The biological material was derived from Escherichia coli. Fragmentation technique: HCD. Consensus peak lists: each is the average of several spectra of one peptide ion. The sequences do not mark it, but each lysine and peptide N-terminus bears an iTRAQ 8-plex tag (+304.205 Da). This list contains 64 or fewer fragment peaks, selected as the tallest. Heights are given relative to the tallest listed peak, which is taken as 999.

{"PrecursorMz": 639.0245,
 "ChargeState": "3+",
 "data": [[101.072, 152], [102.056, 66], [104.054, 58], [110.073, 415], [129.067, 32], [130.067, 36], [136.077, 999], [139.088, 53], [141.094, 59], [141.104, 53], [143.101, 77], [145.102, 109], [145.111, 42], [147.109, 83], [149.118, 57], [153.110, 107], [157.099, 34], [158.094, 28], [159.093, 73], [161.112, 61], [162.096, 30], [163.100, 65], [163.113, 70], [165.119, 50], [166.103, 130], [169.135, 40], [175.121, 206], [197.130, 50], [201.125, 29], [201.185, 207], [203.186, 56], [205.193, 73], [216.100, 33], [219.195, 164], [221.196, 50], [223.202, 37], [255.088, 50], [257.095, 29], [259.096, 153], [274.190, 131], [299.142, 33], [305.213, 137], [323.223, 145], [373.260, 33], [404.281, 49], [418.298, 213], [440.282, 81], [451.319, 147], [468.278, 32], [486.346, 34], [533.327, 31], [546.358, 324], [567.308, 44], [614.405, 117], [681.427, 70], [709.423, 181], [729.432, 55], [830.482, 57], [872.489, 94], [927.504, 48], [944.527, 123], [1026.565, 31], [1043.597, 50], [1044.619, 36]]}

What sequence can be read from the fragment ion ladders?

Precursor at m/z 639.0245 and 3+, hence neutral mass 1914.052 Da.

y ions in order from the C-terminus, measured from water plus a proton (19.018):
y1 175.121: +156.103 = R
y2 274.190: +99.069 = V
y3 373.260: +99.070 = V
y4 486.346: +113.086 = L/I
y5 614.405: +128.059 = Q
y6 729.432: +115.027 = D
y7 830.482: +101.050 = T
y8 944.527: +114.045 = N
y9 1043.597: +99.070 = V
Gap from the last y ion to MH+: 871.46 = unidentified residues

From the N-terminus, the b series, with one proton (1.007) as its origin:
b1 418.298: +417.291 = L/I with the terminal +304.21
b2 546.358: +128.060 = Q
b3 709.423: +163.065 = Y
b4 872.489: +163.066 = Y

Matched to LQYYVNTDQLVVR, 1914.052 Da calc. The mass differences alone cannot distinguish L from I.

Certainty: very high, 99%
Labelled peaks:
immonium Q: 101.07
immonium Y: 136.08
y1-NH3: 158.09
y1: 175.12
internal NT: 216.10
y2: 274.19
cleaved tag: 305.21
y3: 373.26
b1: 418.30
y4: 486.35
b2: 546.36
y5: 614.41
a3: 681.43
b3: 709.42
y6: 729.43
y7: 830.48
b4: 872.49
y8-NH3: 927.50
y8: 944.53
y9-NH3: 1026.57
y9: 1043.60